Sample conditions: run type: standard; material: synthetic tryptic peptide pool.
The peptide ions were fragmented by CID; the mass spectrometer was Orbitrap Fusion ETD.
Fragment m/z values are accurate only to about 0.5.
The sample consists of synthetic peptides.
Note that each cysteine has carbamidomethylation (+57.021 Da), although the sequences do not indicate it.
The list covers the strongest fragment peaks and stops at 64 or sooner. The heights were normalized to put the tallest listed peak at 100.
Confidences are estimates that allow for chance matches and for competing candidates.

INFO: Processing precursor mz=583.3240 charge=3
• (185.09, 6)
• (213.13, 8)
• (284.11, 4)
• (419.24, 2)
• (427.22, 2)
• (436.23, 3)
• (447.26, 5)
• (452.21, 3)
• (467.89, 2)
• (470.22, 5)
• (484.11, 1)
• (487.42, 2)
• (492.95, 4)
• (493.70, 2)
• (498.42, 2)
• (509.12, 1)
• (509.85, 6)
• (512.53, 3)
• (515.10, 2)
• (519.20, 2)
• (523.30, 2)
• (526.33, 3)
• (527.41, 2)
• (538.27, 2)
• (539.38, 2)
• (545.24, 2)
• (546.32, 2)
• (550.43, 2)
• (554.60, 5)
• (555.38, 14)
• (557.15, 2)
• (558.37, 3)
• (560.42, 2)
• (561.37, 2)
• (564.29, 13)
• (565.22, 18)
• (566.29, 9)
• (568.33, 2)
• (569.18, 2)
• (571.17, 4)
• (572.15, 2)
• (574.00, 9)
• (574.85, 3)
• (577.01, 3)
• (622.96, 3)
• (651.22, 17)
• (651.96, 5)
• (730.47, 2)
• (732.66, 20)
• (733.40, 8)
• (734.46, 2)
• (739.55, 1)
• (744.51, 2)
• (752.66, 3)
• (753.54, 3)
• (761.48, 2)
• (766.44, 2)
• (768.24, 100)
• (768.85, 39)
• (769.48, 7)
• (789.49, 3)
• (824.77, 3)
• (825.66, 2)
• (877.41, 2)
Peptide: VIAYGLLFHPN[+0.9840]AYLR [30%]
Assignments:
| m/z | ion |
|---|---|
| 768.24 | y13²⁺ |
| 732.66 | y12²⁺ |
| 651.22 | y11²⁺ |
| 213.13 | b2 |
| 509.85 | y8²⁺ |
| 185.09 | a2 |
| 447.26 | b4 |
| 284.11 | b3 |
| 622.96 | y10²⁺ |
| 436.23 | y7²⁺ |
| 730.47 | b7 |